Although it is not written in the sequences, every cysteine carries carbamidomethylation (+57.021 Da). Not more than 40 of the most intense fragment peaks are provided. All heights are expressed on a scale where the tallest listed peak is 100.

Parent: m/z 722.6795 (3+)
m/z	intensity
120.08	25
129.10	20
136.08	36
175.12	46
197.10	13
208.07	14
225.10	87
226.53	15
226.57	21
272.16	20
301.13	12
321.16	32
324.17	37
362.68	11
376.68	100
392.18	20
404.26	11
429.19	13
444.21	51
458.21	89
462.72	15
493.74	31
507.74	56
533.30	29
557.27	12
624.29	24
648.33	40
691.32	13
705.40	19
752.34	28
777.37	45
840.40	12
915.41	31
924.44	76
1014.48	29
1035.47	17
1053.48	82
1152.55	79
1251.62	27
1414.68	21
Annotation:
ion	m/z
y1 +R	175.12
y3 +KT	404.26
y4 +E	533.30
y5 +D	648.33
y6 +E	777.37
y7 +F	924.44
y7^2	462.72
y8 +E	1053.48
y9 +V	1152.55
y10 +V	1251.62
y11 +Y	1414.68
y13^2 +HQ	840.40
b2 +SH	225.10
b3 +V	324.17
b5 +YH	624.29
b6 +Q	752.34
b6^2	376.68
b7 +Y	915.41
b7^2	458.21
b8 +V	1014.48
b8^2	507.74
b9^2 +V	557.27
y8-18	1035.47
a2	197.10
int. YH	301.13
int. YHQ	429.19
immonium F	120.08
immonium Y	136.08
Candidate: SHVYHQYVVEFEDEKTR
Confidence: 99%
Mods: none; Chemical formula: C97H140N26O31; Monoisotopic mass: 2165.0178 Da; Intensity explained: 80%; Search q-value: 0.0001; Protein: PLP-dependent enzyme possibly involved in cell wall biogenesis (Ferpe_0596, H9UB33); Organism: Fervidobacterium pennivorans; Precursor neutral mass: 2165.017 Da

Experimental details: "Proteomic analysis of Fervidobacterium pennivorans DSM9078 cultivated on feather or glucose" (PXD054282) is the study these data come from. The sample was sourced from Fervidobacterium pennivorans DSM 9078. The peptides come from proteins digested with trypsin. Instrument for these spectra: Orbitrap Exploris 480.